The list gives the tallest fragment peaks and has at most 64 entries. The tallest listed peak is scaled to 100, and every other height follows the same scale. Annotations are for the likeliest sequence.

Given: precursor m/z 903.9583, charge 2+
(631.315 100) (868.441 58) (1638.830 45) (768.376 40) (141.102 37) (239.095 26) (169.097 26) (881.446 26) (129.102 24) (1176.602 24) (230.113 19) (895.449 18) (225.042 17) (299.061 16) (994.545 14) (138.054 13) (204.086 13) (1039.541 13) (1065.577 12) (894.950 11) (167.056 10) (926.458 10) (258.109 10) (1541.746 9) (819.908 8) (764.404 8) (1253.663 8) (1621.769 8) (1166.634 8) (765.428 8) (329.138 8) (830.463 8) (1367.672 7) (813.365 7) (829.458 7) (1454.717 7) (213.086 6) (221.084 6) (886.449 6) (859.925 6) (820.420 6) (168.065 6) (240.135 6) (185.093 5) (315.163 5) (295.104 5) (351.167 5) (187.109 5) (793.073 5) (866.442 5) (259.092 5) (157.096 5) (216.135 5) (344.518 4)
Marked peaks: 631.32 = y6+, 768.38 = y7+ +H, 881.45 = y8+ +L, 994.55 = y9+ +I, 1065.58 = y10+ +A, 1166.63 = y11+ +T, 1253.66 = y12+ +S, 1454.72 = y14+ +SN, 1541.75 = y15+ +S, 1638.83 = y16+ +P, 819.91 = y16++, 868.44 = y17++ +P, 169.10 = b2+ +AP, 813.37 = b9+, 926.46 = b10+ +I, 1039.54 = b11+ +L, 1176.60 = b12+ +H, 866.44 = b17++, 1621.77 = y16-NH3+, 859.93 = y17-NH3++, 141.10 = a2+, 894.95 = precursor-H2O++, 895.45 = precursor-NH3++, 157.10 = PS-CO internal, 185.09 = PS internal
Plausible peptides:
1. APPSSNSTAILHPSSRQG, probability 0.99
Formula: C75H123N25O27
Precursor error: +0.0 ppm
Share of listed intensity explained: 65%
Source protein: Small conductance calcium-activated potassium channel protein 3 (KCNN3, Q9UGI6)
Organism: Homo sapiens
Residues the ladder does not order: S5-N6, P13-Q17

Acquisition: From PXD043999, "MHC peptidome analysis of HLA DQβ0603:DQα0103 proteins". The sample originates from Homo sapiens. The sample: material: EBV-transformed B cell line, HLA-DQ peptidome. Digestion: none; peptides measured without protease treatment. The fragmentation method was HCD, and the measurements were made on Q Exactive.